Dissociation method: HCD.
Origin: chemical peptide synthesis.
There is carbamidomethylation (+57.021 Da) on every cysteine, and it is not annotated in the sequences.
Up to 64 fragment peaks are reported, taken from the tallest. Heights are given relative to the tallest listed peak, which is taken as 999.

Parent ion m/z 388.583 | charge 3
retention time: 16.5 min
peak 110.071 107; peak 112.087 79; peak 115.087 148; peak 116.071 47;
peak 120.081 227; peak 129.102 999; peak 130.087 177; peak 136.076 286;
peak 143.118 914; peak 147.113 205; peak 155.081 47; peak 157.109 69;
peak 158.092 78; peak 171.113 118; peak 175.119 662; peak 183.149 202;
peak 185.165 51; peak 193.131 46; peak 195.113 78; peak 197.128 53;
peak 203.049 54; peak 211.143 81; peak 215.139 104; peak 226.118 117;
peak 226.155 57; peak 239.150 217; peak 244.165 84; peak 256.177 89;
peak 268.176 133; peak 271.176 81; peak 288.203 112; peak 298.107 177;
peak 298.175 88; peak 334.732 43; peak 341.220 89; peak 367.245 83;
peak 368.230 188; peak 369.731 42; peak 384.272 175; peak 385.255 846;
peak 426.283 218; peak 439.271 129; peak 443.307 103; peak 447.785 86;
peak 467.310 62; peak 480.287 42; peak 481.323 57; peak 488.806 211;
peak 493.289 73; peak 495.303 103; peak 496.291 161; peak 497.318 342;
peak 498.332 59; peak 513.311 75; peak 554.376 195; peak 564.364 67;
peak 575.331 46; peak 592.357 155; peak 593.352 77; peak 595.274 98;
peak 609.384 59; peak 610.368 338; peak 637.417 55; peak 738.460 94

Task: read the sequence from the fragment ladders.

Taking the precursor at m/z 388.583 with its charge of 3+, we get a neutral mass of 1162.727 Da.

y fragments, read from the C-terminus, starting with one water and one proton (19.018):
y1 175.119: +156.101 = R
y2 288.203: +113.084 = L/I
y3 385.255: +97.052 = P
y4 513.311: +128.056 = Q
y5 610.368: +97.057 = P
y6 738.460: +128.092 = K
Delta mass, final y ion to intact peptide (MH+): 425.27 = a gap that this step does not resolve

b fragments, read from the N-terminus, starting with one proton (1.007):
b2 171.113: +170.106 = a gap that may be A + V, or G + L/I (this step gives no order)
b4 426.283: +255.170 = a gap that may be R + V (this step gives no order)
b5 554.376: +128.093 = K

Reading, N- to C-terminus: (170.106 Da)(255.170 Da)KPQPLR (unresolved stretches are given as masses). L is written for L/I.

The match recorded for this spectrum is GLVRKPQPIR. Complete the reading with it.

170.106 Da is GL, whose residues add up to 170.106.
255.170 Da is VR, whose residues add up to 255.170.
Its calculated mass is 1162.730 Da, and the precursor gives 1162.727.

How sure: firm, 99%
Fragment assignments: R-NH3 immonium at 112.087, a2 at 143.118, y1-H2O at 157.109, y1-NH3 at 158.092, b2 at 171.113, y1 at 175.119, internal PI-CO at 183.149, y3^2+ at 193.131, internal PI at 211.143, internal PQ at 226.118, internal KP at 226.155, internal VR at 256.177, y2-NH3 at 271.176, y2 at 288.203, y3-H2O at 367.245, y3-NH3 at 368.230, y6^2+ at 369.731, internal VRK at 384.272, y3 at 385.255, b4 at 426.283, y7-NH3^2+ at 439.271, y7^2+ at 447.785, internal VRKP at 481.323, y8-NH3^2+ at 488.806, y4-H2O at 495.303, y4-NH3 at 496.291, y8^2+ at 497.318, y4 at 513.311, b5 at 554.376, y5 at 610.368, y6 at 738.460